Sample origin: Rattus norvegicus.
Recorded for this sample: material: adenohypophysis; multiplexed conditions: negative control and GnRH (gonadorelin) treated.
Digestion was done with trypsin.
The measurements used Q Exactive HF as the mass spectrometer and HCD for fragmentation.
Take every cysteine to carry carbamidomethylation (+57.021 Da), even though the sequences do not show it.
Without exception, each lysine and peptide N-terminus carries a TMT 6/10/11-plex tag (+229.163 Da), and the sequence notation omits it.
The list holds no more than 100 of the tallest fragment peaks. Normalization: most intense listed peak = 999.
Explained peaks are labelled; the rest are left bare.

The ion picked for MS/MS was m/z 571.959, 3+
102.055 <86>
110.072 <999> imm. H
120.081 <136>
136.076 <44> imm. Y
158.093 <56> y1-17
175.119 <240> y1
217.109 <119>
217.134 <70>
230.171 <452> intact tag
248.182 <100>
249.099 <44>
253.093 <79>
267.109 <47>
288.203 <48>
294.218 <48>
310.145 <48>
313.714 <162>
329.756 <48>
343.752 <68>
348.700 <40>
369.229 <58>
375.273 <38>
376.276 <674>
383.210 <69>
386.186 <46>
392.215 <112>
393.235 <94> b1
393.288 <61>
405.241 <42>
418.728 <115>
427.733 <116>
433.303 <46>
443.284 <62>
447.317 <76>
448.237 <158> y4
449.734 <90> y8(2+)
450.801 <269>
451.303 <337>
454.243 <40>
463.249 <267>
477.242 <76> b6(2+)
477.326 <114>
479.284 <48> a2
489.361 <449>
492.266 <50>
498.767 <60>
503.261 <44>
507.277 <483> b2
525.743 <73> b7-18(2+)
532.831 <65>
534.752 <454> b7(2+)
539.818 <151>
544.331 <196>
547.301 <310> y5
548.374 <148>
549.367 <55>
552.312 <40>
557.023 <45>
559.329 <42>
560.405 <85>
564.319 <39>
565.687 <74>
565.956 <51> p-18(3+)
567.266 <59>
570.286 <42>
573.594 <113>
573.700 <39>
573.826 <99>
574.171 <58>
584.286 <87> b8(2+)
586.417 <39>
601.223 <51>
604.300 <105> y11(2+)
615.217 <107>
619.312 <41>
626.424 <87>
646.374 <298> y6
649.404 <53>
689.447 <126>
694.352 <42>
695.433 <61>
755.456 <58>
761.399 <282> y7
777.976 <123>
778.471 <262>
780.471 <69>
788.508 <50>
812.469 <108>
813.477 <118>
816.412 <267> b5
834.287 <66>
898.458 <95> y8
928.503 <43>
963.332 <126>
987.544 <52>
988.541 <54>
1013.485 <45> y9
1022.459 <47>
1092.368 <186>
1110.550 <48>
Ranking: {"YNPPDHDVVAMAR": "99%"}
Mods: only the fixed ones
Chemical formula: C72[13C]4H117N20[15N]O22S
Explained intensity: 39%
Bond coverage: 9 of 12
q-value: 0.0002
Protein match: Bromodomain-containing protein 2 (Brd2, Q6MGA9)
Protein positions: 427-439
Residues whose order the peaks leave open: A10-A12